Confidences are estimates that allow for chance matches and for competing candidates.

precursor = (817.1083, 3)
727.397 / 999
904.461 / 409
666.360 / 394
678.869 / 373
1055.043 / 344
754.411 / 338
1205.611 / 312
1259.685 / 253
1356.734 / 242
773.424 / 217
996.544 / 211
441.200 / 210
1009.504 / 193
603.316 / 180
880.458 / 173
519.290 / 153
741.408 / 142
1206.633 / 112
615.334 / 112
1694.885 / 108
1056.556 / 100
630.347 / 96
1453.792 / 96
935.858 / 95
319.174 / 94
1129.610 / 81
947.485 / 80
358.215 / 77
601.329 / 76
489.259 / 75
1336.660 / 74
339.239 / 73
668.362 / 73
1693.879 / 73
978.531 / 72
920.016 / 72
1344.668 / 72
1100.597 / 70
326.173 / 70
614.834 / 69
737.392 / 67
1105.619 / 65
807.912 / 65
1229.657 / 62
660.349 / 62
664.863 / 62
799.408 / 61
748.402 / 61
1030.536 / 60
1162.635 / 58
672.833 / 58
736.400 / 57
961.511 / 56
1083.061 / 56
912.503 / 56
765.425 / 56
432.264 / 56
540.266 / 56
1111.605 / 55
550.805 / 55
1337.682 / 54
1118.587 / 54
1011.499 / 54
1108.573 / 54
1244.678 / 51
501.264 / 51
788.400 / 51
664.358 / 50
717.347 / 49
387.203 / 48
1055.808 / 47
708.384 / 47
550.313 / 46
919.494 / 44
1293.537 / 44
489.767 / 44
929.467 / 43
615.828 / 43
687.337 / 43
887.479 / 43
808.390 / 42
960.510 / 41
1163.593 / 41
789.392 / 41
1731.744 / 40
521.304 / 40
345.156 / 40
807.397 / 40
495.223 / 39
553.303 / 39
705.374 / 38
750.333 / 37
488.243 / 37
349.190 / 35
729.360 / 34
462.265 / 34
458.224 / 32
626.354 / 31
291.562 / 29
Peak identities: 387.20 y3 +PDR; 488.24 y4 +T; 601.33 y5 +L; 748.40 y6 +F; 1105.62 y9 +PFL; 553.30 y9(2+); 1162.64 y10 +G; 1259.69 y11 +P; 630.35 y11(2+); 1356.73 y12 +P; 678.87 y12(2+); 1453.79 y13 +P; 727.40 y13(2+); 736.40 y20(3+); 668.36 b6; 996.54 b9 +LSQ; 947.49 y17-NH3(2+); 521.30 b5-H2O; 326.17 b6-NH3(2+); 978.53 b9-H2O; 489.77 b9-H2O(2+); 664.36 b13-NH3(2+); 1129.61 b21-NH3(2+); 339.24 int LPK; 349.19 int PPPG; 358.22 int PFL; 458.22 int ELSQ; 626.35 int PKAELS; 664.86 b13-NH3(2+) 13C
Rank 1: ELPKAELSQPPPGPFLFLTPDR (fairly high, 90%)
Mods: none; Elemental formula: C115H177N27O32; Share of listed intensity explained: 36%; Bond coverage: 11 of 21; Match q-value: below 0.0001; Stretches of unproven order: E1-L2, P3-E6, L7-Q9, P14-L16, P20-R22

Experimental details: In terms of species, the sample is from Myxococcus xanthus DK 1622. Recorded for this sample: strain: DK1622 background; material: cells. Protease used: trypsin. The measurements used Orbitrap Exploris 480 as the mass spectrometer and HCD for fragmentation.